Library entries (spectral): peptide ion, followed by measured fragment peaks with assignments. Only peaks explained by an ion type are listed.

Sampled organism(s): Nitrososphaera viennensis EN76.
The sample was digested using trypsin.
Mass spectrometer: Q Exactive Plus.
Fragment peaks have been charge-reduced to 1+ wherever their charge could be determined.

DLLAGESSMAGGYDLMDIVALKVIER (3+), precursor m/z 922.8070
1) '201.122' '73' (a2)
2) '229.118' '100' (b2)
3) '342.205' '80' (b3)
4) '413.238' '8' (b4)
5) '516.315' '10' (y4)
6) '644.408' '33' (y5)
7) '828.528' '30' (y7)
8) '927.593' '29' (y8)
9) '932.017' '9' (y17 2+)
10) '997.535' '12' (y18 2+)
11) '1040.685' '14' (y9)
12) '1155.714' '39' (y10)
13) '1177.588' '12' (y22 2+)
14) '1286.768' '20' (y11)
15) '1514.868' '12' (y13)
Match confidence: very strong, 99%